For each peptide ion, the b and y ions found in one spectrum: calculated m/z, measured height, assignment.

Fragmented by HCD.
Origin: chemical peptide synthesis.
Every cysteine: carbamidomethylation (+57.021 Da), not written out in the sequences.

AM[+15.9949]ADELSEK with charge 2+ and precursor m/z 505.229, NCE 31
    (147.113,10) = y(1)
    (219.080,30) = b(2)
    (276.155,6) = y(2)
    (290.117,4) = b(3)
    (363.187,18) = y(3)
    (405.144,1) = b(4)
    (469.710,12) = y(8)^2
    (476.271,9) = y(4)
    (534.186,1) = b(5)
    (605.314,13) = y(5)
    (720.341,26) = y(6)
    (791.378,100) = y(7)
    (938.414,3) = y(8)

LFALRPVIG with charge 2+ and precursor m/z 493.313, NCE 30
    (189.123,5) = y(2)
    (261.160,22) = b(2)
    (332.197,6) = b(3)
    (349.721,2) = b(6)^2
    (399.255,3) = b(7)^2
    (541.346,6) = y(5)
    (601.382,4) = b(5)
    (654.430,17) = y(6)
    (725.467,100) = y(7)
    (797.503,19) = b(7)
    (872.535,24) = y(8)

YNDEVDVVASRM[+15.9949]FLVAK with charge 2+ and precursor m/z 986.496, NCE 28
    (147.113,42) = y(1)
    (218.150,100) = y(2)
    (278.114,25) = b(2)
    (317.218,46) = y(3)
    (393.140,42) = b(3)
    (522.183,46) = b(4)
    (618.860,17) = y(11)^2
    (621.251,12) = b(5)
    (736.278,33) = b(6)
    (771.848,12) = b(13)^2
    (790.429,25) = y(14)^2
    (828.390,21) = b(14)^2
    (835.347,21) = b(7)
    (847.943,17) = y(15)^2
    (904.964,12) = y(16)^2
    (967.539,12) = y(8)
    (1038.576,50) = y(9)
    (1137.645,46) = y(10)
    (1236.713,25) = y(11)
    (1248.585,8) = b(11)
    (1351.740,42) = y(12)
    (1542.689,8) = b(13)
    (1655.773,17) = b(14)
    (1754.842,21) = b(15)
    (1825.879,12) = b(16)

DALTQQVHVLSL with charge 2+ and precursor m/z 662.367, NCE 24
    (132.102,10) = y(1)
    (187.071,33) = b(2)
    (219.134,100) = y(2)
    (300.155,49) = b(3)
    (332.218,9) = y(3)
    (401.203,36) = b(4)
    (431.286,3) = y(4)
    (447.227,6) = b(8)^2
    (462.269,4) = y(8)^2
    (496.762,29) = b(9)^2
    (512.793,20) = y(9)^2
    (529.262,6) = b(5)
    (553.304,15) = b(10)^2
    (568.345,28) = y(5)
    (569.335,36) = y(10)^2
    (596.820,32) = b(11)^2
    (604.854,2) = y(11)^2
    (657.320,12) = b(6)
    (667.414,21) = y(6)
    (756.389,13) = b(7)
    (795.472,24) = y(7)
    (893.448,18) = b(8)
    (923.531,33) = y(8)
    (992.516,26) = b(9)
    (1024.579,64) = y(9)
    (1105.600,58) = b(10)
    (1137.663,6) = y(10)
    (1192.632,4) = b(11)

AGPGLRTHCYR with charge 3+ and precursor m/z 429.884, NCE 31
    (129.066,6) = b(2)
    (175.119,5) = y(1)
    (338.182,2) = y(2)
    (446.714,3) = y(6)^2
    (498.213,9) = y(3)
    (503.256,11) = y(7)^2
    (531.767,100) = y(8)^2
    (580.293,39) = y(9)^2
    (608.804,29) = y(10)^2
    (635.272,2) = y(4)
    (736.320,4) = y(5)

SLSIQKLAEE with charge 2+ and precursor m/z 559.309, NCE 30
    (148.060,40) = y(1)
    (201.123,88) = b(2)
    (277.103,11) = y(2)
    (288.155,33) = b(3)
    (348.140,8) = y(3)
    (415.735,4) = y(7)^2
    (461.224,5) = y(4)
    (515.793,5) = y(9)^2
    (589.319,34) = y(5)
    (717.378,59) = y(6)
    (830.462,22) = y(7)
    (841.514,20) = b(8)
    (917.494,100) = y(8)
    (970.557,13) = b(9)

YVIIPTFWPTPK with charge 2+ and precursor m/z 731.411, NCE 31
    (147.113,2) = y(1)
    (244.166,7) = y(2)
    (263.139,76) = b(2)
    (376.223,50) = b(3)
    (442.266,15) = y(4)
    (487.261,13) = y(8)^2
    (489.307,4) = b(4)
    (543.803,2) = y(9)^2
    (628.345,6) = y(5)
    (687.408,3) = b(6)
    (775.414,3) = y(6)
    (876.461,5) = y(7)
    (973.514,100) = y(8)
    (1086.598,15) = y(9)
    (1199.682,17) = y(10)